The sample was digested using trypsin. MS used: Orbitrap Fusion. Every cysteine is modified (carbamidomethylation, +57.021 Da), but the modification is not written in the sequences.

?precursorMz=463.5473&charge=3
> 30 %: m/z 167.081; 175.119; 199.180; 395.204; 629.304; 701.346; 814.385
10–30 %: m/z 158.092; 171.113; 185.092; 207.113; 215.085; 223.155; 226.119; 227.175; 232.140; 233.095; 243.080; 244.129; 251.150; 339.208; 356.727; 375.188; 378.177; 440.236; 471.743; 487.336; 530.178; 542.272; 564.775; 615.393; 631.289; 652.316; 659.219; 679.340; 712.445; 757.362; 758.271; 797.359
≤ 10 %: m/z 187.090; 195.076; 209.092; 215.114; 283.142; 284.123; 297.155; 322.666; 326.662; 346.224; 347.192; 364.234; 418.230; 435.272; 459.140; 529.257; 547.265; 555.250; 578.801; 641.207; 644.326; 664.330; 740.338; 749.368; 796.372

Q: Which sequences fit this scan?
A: EMADKGQSFYGR - almost certain, 99%

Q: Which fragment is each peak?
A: 395.204 is y_3 | 814.385 is y_7 | 629.304 is y_5 | 175.119 is y_1 | 542.272 is y_4 | 232.140 is y_2 | 471.743 is y_8 2+ | 233.095 is a_2 | 797.359 is y_7-NH3 | 564.775 is y_10 2+ | 757.362 is y_6 | 243.080 is b_2-H2O | 378.177 is y_3-NH3 | 158.092 is y_1-NH3 | 529.257 is y_9 2+ | 215.114 is y_2-NH3 | 796.372 is y_7-H2O | 740.338 is y_6-NH3
Probably mixed in: LLGPEAAEK (2+, m/z 464.26): 227.175 is b_2 | 347.192 is y_3 | 418.230 is y_4 | 644.326 is y_6 | 701.346 is y_7